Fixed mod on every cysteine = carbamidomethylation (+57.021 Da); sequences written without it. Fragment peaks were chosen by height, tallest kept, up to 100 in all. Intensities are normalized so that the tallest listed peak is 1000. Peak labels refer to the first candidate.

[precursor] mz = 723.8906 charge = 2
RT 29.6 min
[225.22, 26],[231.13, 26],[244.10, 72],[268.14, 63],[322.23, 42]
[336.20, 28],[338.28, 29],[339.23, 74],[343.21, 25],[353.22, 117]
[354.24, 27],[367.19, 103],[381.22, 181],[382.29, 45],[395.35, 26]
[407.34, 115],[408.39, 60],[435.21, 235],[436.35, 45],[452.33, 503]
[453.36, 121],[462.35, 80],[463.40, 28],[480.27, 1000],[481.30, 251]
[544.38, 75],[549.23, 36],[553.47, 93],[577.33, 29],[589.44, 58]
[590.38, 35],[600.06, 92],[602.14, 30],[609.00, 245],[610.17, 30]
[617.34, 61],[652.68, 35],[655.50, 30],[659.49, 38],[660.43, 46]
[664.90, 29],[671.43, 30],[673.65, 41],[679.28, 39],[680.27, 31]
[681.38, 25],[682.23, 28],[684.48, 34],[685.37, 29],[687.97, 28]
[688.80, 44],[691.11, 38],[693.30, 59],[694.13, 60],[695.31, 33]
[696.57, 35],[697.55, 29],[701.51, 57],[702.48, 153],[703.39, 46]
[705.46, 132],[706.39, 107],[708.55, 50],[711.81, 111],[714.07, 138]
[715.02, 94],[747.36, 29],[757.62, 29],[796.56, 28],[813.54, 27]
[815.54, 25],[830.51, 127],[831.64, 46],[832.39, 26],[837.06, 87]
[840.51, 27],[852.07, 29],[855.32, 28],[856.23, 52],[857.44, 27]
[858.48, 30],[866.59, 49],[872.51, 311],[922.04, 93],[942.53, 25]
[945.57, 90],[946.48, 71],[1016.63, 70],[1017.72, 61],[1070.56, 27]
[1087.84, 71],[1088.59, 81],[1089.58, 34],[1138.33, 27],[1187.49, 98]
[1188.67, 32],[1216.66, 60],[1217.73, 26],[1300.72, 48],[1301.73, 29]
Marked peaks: 231.13 is b2; 480.27 is b9++; 589.44 is y5; 600.06 is y11-H2O++; 609.00 is y11++; 617.34 is b6; 684.48 is y6-H2O; 702.48 is y6; 703.39 is y6 M+1; 813.54 is y7-NH3; 830.51 is y7; 831.64 is y7 M+1; 840.51 is b8-H2O; 858.48 is b8; 942.53 is b9-NH3; 945.57 is y8; 1016.63 is y9; 1088.59 is b10; 1089.58 is b10 M+1; 1187.49 is b11; 1188.67 is b11 M+1; 1216.66 is y11; 1217.73 is y11 M+1; 1300.72 is b12; 1301.73 is b12 M+1
Rank 1: TEEAADKLTEVIK, almost certain, 99%
Modifications: none
Calculated monoisotopic mass: 1445.7613 Da
Error: +3.7 ppm
Bonds covered: 10 of 12
Taxon: Mycobacterium tuberculosis
Termini: one end was not made by the enzyme

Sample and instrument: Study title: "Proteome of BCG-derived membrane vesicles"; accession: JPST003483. The biological material was derived from Mycobacterium tuberculosis variant bovis BCG. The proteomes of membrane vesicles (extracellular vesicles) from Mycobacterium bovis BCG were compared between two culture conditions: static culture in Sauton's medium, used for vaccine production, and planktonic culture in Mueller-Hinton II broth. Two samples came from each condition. Experimental condition: strain: BCG; material: membrane vesicles; extract: SDS-PAGE in-gel tryptic digest. The proteins had been digested by trypsin. The data come from LTQ Orbitrap Velos Pro. The fragment scans are low resolution (about ±0.5 m/z).